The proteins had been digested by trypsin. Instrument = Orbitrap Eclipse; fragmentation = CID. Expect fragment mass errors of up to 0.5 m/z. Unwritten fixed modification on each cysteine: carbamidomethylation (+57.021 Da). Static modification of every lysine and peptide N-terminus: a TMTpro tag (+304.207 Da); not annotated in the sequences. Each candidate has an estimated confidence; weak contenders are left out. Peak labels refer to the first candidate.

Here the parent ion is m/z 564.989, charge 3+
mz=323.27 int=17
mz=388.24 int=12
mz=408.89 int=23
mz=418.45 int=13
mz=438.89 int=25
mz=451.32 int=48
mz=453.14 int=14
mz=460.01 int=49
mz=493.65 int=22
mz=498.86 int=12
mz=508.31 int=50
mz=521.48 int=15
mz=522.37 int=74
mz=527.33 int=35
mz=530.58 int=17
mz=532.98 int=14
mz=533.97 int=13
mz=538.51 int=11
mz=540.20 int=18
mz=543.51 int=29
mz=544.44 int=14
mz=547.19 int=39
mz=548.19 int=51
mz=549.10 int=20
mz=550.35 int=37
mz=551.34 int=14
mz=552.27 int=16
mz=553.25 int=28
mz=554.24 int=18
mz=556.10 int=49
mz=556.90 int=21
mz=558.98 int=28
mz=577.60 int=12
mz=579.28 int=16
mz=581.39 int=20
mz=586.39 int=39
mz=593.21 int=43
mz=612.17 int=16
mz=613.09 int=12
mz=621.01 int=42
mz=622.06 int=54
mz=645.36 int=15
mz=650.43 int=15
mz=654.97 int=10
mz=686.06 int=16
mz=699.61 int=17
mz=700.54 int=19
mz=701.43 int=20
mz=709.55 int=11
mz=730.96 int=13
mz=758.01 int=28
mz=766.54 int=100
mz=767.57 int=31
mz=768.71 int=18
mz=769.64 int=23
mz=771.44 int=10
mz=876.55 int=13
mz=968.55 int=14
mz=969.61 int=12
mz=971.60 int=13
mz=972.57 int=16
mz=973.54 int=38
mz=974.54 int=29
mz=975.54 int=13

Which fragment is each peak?
y1 +K at 451.32, y2 +A at 522.37, y3 +Q at 650.43, y5++ +GQ at 418.45, b4 at 771.44, b8++ at 586.39, b9++ +A at 622.06

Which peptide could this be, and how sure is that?
HTEVSGQQAK
Match confidence: 0.98

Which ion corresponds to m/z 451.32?
The peak at m/z 451.32 comes from y1, that is, the last residue (K), charge 1+.

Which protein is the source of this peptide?
Tripartite motif-containing protein 46 (TRIM46, Q7Z4K8), residues 301 to 310.

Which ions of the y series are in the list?
y1, y2, y3 and y5.